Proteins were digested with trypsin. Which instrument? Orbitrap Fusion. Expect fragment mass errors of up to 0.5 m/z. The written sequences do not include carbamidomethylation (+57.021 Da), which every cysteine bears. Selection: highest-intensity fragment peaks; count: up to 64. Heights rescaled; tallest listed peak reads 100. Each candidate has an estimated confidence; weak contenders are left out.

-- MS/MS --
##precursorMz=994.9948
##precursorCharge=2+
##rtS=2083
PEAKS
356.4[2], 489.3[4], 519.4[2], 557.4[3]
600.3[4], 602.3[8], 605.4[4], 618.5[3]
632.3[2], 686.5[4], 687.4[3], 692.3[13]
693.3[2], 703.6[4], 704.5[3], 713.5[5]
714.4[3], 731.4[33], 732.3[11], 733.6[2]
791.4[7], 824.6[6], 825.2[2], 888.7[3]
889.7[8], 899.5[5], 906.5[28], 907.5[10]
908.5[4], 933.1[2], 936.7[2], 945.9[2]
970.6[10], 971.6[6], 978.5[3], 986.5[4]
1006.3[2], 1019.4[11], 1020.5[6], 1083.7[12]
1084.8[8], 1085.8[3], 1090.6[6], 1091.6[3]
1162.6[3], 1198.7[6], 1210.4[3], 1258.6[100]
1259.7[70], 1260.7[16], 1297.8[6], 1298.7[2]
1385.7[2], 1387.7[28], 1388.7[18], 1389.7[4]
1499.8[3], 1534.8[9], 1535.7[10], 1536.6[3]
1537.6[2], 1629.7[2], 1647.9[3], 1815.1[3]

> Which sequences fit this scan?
{"VLELFEPAAIDVSDEDAR": "99%"}

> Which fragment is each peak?
602.3 [b5+], 605.4 [y5+], 692.3 [y6+], 693.3 [y6+ isotope], 703.6 [a6+], 713.5 [b6-H2O+], 731.4 [b6+], 732.3 [b6+ isotope], 791.4 [y7+], 824.6 [y15++], 899.5 [b8+], 906.5 [y8+], 907.5 [y8+ isotope], 970.6 [b9+], 971.6 [b9+ isotope], 1019.4 [y9+], 1020.5 [y9+ isotope], 1083.7 [b10+], 1084.8 [b10+ isotope], 1090.6 [y10+], 1091.6 [y10+ isotope], 1198.7 [b11+], 1258.6 [y12+], 1259.7 [y12+ isotope], 1297.8 [b12+], 1298.7 [b12+ isotope], 1387.7 [y13+], 1388.7 [y13+ isotope], 1499.8 [b14+], 1534.8 [y14+], 1535.7 [y14+ isotope], 1629.7 [y15-H2O+], 1647.9 [y15+]